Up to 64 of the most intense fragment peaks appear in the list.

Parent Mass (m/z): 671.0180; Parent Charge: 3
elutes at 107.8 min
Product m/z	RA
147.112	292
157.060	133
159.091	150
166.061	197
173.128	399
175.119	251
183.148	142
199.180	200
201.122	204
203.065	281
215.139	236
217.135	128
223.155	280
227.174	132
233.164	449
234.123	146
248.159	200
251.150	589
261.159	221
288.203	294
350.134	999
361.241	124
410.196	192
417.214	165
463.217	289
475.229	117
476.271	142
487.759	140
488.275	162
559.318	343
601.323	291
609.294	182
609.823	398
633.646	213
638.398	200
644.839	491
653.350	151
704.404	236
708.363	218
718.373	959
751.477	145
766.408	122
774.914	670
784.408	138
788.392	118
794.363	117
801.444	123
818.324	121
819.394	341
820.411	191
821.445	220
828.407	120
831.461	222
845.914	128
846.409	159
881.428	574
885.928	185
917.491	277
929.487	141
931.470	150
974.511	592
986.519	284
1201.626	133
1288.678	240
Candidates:
#1 SDFIIFSGGLGPTKDDLTK, probability 0.99
Modifications: none
Bonds covered: 12 of 18
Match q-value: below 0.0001
Species: Bacillus atrophaeus
Measured neutral mass: 2010.032 Da
Order taken from the database: S1-D2, G8-L10, P12-D15
Ions assigned:
- 147.112: y(1) +K
- 248.159: y(2) +T
- 361.241: y(3) +L
- 476.271: y(4) +D
- 917.491: y(8)
- 974.511: y(9) +G
- 487.759: y(9)^2
- 601.323: y(12)^2 +GGL
- 1288.678: y(13) +S
- 644.839: y(13)^2
- 718.373: y(14)^2 +F
- 774.914: y(15)^2 +I
- 831.461: y(16)^2 +I
- 203.065: b(2) +SD
- 350.134: b(3) +F
- 463.217: b(4) +I
- 766.408: y(15)-17^2

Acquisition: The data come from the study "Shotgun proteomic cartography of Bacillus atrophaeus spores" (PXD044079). The sample material stems from Bacillus atrophaeus ATCC 9372. Experimental condition: strain: ATCC 9372; material: spores; extract: SDS-PAGE single band, trypsin digest. The protein sample was treated with trypsin for digestion. Mass spectrometer: Q Exactive HF.